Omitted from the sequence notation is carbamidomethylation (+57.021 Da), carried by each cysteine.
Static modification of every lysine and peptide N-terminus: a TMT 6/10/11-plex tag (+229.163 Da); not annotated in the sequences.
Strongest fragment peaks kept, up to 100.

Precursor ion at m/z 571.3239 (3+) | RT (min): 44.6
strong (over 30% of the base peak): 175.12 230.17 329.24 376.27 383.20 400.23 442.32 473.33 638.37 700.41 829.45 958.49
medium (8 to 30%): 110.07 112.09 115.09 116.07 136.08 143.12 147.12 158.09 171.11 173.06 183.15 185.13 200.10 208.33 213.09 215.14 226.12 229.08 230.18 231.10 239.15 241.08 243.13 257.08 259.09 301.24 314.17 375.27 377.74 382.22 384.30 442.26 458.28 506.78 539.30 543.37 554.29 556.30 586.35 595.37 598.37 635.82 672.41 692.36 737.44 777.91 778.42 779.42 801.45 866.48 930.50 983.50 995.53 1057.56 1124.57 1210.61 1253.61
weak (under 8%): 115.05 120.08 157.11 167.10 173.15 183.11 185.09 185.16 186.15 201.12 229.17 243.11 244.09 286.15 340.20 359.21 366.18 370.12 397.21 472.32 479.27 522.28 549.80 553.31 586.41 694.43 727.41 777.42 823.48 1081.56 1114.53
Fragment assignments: 112.09: Imm-R-NH3, 157.11: y1-H2O, 158.09: y1-NH3, 175.12: y1, 215.14: int. IE-CO, 226.12: int. PQ, 230.17: whole tag, 231.10: int. EE-CO, 241.08: int. EE-H2O, 243.13: int. IE, 259.09: int. EE, 286.15: y2-NH3, 301.24: a1, 329.24: b1, 377.74: y6^2, 382.22: y3-H2O, 383.20: y3-NH3, 400.23: y3, 442.26: y7^2, 442.32: b2, 506.78: y8^2, 539.30: y4-NH3, 543.37: a3, 635.82: y10^2, 638.37: y5-NH3, 672.41: a4, 692.36: y11^2, 700.41: b4, 737.44: y6-NH3, 801.45: a5, 829.45: b5, 866.48: y7-NH3, 930.50: a6, 958.49: b6, 995.53: y8-NH3, 1057.56: b7, 1124.57: y9-NH3, 1253.61: y10-NH3
Top candidate: VIEEEEVVRPQR
Confidence: very high, 99%
Elemental formula: C71[13C]4H127N20[15N]O24 | Theoretical neutral mass: 1710.9467 Da | Precursor mass error: +1.8 ppm | Cleavages seen: 8 of 11 | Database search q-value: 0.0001 | Source protein: NFX1-type zinc finger-containing protein 1 (ZNFX1, Q9P2E3) | Residues the ladder does not order: V8-R9, P10-Q11

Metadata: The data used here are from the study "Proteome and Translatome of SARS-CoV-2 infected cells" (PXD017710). Taxonomy: Homo sapiens. Sample conditions: run type: fraction series; material: cells; fraction: 1. Protein cleavage by trypsin. Instrument = Q Exactive HF; fragmentation = HCD.